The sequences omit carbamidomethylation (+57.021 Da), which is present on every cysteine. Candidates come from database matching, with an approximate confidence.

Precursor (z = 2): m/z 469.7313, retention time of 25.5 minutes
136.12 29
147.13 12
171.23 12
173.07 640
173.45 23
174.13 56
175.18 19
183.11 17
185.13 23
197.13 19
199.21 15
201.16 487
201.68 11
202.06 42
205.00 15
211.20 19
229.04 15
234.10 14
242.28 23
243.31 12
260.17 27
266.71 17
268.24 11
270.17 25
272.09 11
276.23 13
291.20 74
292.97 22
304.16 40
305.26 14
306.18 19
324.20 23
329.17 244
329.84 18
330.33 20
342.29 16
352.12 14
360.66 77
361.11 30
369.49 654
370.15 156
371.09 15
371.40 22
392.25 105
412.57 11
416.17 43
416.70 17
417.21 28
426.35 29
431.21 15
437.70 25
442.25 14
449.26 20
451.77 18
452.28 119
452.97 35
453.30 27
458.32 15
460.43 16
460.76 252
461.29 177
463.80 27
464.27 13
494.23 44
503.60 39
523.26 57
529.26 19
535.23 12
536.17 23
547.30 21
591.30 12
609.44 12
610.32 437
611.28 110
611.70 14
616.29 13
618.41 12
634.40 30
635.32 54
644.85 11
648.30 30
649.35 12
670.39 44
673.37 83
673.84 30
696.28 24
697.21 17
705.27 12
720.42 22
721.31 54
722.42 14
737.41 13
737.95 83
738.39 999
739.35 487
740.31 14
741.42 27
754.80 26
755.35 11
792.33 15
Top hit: SIQSMTGSK
Confidence: almost certain, 99%
Modifications: none
Elemental formula: C37H67N11O15S
Monoisotopic mass: 937.4539 Da
Matched intensity: 68%
Backbone bonds with an ion: 5 of 8
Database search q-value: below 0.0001
From protein: Prohibitin (AB1Y20_017888, A0AB34JQD7)
Organism: Prymnesium parvum
Neutral mass: 937.448 Da
Order not shown by the fragments: S1-I2, G7-K9
Assigned peaks:
173.07,a2
201.16,b2
291.20,y3
329.17,b3
369.49,y7^2+
392.25,y4
416.17,b4
460.76,p-18^2+
523.26,y5
547.30,b5
610.32,y6
611.28,y6 M+1
648.30,b6
649.35,b6 M+1
720.42,y7-18
721.31,y7-17
722.42,y7-17 M+1
738.39,y7
739.35,y7 M+1

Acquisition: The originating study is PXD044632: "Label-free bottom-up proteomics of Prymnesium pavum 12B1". The biological material was derived from Prymnesium parvum. Sample conditions: strain: 12B1; material: lyophilized cell pellet; extract: tryptic peptides (urea/SDS lysate). Proteolytic enzyme: trypsin. The peptide ions were fragmented by CID; the mass spectrometer was Orbitrap Fusion. Low-resolution MS/MS; allow 0.5 m/z on fragment masses.